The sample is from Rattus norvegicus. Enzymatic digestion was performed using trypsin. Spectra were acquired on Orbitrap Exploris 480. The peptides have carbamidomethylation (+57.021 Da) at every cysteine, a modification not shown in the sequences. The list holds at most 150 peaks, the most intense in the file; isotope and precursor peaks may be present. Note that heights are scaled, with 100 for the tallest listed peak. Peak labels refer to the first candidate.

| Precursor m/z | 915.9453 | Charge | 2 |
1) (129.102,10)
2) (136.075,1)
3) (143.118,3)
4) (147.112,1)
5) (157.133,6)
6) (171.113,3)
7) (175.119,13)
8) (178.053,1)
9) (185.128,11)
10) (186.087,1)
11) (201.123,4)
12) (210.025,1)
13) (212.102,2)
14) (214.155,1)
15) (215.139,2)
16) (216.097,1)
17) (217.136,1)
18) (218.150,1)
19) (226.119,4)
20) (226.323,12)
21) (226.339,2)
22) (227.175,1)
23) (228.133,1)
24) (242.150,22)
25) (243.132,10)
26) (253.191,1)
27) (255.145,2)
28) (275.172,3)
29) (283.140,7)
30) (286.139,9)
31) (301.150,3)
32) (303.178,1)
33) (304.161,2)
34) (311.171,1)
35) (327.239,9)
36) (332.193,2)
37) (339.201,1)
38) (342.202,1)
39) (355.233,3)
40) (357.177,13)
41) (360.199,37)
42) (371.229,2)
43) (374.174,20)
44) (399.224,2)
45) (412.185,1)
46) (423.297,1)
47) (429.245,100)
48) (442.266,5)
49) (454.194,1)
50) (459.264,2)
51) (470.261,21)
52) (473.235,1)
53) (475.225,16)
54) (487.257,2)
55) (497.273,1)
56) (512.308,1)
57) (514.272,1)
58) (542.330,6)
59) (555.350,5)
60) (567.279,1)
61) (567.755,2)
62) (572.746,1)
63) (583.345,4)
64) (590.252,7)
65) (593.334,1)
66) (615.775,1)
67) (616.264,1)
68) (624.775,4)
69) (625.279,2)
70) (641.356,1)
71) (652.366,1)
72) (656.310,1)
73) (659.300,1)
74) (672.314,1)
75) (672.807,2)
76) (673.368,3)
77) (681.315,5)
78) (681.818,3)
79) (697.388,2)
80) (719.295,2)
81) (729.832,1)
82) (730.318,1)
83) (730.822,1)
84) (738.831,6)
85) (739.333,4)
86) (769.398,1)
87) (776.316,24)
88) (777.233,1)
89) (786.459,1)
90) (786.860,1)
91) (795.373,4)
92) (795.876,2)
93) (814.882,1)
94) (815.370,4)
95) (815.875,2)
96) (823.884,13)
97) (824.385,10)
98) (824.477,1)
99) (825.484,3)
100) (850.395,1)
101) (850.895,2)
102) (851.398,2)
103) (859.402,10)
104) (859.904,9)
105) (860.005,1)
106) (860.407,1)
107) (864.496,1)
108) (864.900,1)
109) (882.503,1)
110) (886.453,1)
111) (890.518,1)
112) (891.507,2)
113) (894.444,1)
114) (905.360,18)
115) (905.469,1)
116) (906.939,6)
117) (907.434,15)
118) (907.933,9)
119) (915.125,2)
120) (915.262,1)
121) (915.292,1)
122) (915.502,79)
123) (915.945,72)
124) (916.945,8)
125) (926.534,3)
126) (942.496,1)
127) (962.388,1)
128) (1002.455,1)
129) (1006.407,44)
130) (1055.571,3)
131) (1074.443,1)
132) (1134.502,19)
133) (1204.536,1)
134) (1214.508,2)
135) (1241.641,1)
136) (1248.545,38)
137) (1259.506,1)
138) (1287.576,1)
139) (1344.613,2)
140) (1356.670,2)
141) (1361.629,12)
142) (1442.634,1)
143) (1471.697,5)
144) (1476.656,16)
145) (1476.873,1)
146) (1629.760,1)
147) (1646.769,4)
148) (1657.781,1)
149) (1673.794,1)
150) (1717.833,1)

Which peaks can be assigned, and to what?
175.119 y1 +R, 303.178 y2 +Q, 360.199 y3 +G, 475.225 y4 +D, 590.252 y5 +D, 719.295 y6 +E, 776.316 y7 +G, 905.360 y8 +E, 1006.407 y9 +T, 1134.502 y10 +K, 567.755 y10++, 1248.545 y11 +N, 624.775 y11++, 1361.629 y12 +I, 681.315 y12++, 1476.656 y13 +D, 738.831 y13++, 795.373 y14++ +L, 1646.769 y15 +G, 823.884 y15++, 859.402 y16++ +A, 185.128 b2 +LA, 242.150 b3 +G, 355.233 b4 +L, 470.261 b5 +D, 583.345 b6 +I, 697.388 b7 +N, 825.484 b8 +K, 926.534 b9 +T, 1055.571 b10 +E, 1241.641 b12 +GE, 1356.670 b13 +D, 1471.697 b14 +D, 615.775 y11-H2O++, 616.264 y11-NH3++, 1344.613 y12-NH3, 672.314 y12-H2O++, 672.807 y12-NH3++, 729.832 y13-H2O++, 730.318 y13-NH3++, 786.860 y14-NH3++, 814.882 y15-H2O++, 815.370 y15-NH3++, 850.395 y16-H2O++, 850.895 y16-NH3++, 157.133 a2, 214.155 a3, 327.239 a4, 442.266 a5, 555.350 a6, 906.939 prec-H2O++, 907.434 prec-NH3++, 915.945 prec++, 143.118 int. GL-CO, 171.113 int. GL, 186.087 int. GQ, 228.133 int. IN, 286.139 int. GLD, 342.202 int. LDI, 357.177 int. AGLD, 399.224 int. GLDI, 473.235 int. NKTE, 625.279 y11++ isotope, 681.818 y12++ isotope, 730.822 y13-NH3++ isotope, 739.333 y13++ isotope, 795.876 y14++ isotope, 815.875 y15-NH3++ isotope, 824.385 y15++ isotope, 851.398 y16-NH3++ isotope, 859.904 y16++ isotope, 860.407 y16++ 2nd isotope, 907.933 prec-NH3++ isotope

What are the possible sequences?
* LAGLDINKTEGEDDGQR (0.99)